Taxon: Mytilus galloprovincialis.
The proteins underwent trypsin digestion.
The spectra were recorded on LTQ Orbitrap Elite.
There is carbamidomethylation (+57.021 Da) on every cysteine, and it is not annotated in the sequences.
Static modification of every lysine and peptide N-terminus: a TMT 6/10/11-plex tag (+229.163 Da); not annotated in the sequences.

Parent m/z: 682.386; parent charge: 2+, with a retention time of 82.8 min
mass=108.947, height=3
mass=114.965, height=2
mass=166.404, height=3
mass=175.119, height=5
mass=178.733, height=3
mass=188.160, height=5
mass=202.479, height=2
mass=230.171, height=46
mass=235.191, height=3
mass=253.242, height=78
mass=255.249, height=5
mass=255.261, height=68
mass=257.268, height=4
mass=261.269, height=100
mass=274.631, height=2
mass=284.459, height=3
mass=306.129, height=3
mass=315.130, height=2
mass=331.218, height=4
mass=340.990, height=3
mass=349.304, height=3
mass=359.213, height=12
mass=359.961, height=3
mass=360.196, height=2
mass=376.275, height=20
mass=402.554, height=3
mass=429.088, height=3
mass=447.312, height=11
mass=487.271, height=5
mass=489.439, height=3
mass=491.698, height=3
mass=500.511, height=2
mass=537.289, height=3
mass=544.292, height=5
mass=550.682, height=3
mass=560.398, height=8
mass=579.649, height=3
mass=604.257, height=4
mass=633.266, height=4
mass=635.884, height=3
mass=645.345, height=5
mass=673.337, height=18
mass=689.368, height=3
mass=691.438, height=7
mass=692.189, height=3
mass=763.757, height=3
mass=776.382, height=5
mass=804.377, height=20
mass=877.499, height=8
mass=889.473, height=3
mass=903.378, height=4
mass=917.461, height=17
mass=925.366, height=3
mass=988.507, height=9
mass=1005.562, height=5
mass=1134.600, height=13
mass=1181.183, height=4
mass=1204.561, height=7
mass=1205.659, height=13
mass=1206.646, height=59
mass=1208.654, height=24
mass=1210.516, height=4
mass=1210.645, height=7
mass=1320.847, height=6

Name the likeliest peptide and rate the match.
EQGEMLAK (prob. 0.99)

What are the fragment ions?
230.17 = intact tag, 804.38 = b5, 376.28 = y1, 673.34 = b4, 917.46 = b6, 359.21 = b1, 447.31 = y2, 988.51 = b7, 560.40 = y3, 877.50 = y6, 691.44 = y4, 487.27 = b2, 776.38 = a5, 645.35 = a4, 544.29 = b3, 1005.56 = y7, 331.22 = a1, 315.13 = QGE internal

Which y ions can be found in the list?
y1, y2, y3, y4, y6 and y7.